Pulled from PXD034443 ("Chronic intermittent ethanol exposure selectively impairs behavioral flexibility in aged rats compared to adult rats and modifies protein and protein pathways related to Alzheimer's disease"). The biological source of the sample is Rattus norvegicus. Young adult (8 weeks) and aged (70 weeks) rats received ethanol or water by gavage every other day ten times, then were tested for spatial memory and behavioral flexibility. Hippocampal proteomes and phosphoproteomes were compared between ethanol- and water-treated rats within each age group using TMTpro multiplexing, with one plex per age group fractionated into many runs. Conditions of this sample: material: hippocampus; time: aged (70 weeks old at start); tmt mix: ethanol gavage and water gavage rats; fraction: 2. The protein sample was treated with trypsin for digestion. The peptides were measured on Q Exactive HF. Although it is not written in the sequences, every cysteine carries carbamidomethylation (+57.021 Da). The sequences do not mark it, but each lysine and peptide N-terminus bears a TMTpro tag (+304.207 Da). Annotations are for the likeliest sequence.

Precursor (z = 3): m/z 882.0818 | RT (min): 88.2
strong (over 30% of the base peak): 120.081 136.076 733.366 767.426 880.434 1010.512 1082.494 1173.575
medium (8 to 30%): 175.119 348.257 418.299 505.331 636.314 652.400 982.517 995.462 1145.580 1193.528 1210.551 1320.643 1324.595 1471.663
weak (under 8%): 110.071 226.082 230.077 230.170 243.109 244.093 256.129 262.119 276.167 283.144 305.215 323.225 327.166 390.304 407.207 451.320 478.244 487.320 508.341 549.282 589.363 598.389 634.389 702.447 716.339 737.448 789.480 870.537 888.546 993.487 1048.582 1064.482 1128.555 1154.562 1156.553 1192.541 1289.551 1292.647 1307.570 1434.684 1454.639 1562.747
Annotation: [(120.081, "immonium F"), (136.076, "immonium Y"), (175.119, "y1"), (226.082, "internal NE-H2O"), (230.077, "internal DN"), (243.109, "internal NQ"), (244.093, "internal NE"), (256.129, "internal PSA"), (262.119, "internal FN"), (276.167, "y2"), (305.215, "intact tag"), (327.166, "internal PSAA"), (390.304, "a1"), (407.207, "y3"), (418.299, "b1"), (478.244, "y4"), (487.320, "b2-H2O"), (505.331, "b2"), (549.282, "y5"), (634.389, "b3-H2O"), (636.314, "y6"), (652.400, "b3"), (716.339, "y7-NH3"), (733.366, "y7"), (767.426, "b4"), (880.434, "y8"), (982.517, "a6"), (993.487, "b6-NH3"), (995.462, "y9"), (1010.512, "b6"), (1064.482, "y10-H2O"), (1082.494, "y10"), (1145.580, "a7"), (1156.553, "b7-NH3"), (1173.575, "b7"), (1192.541, "y11-H2O"), (1193.528, "y11-NH3"), (1210.551, "y11"), (1292.647, "a8"), (1307.570, "y12-NH3"), (1320.643, "b8"), (1324.595, "y12"), (1434.684, "b9"), (1454.639, "y13-NH3"), (1471.663, "y13"), (1562.747, "b10")]
Peptide matches: {"ISFDNEYFNQSDFPSAAMTR": "99%"}
Mods: only the fixed ones
Explained intensity: 90%
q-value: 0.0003
Neutral mass: 2643.224 Da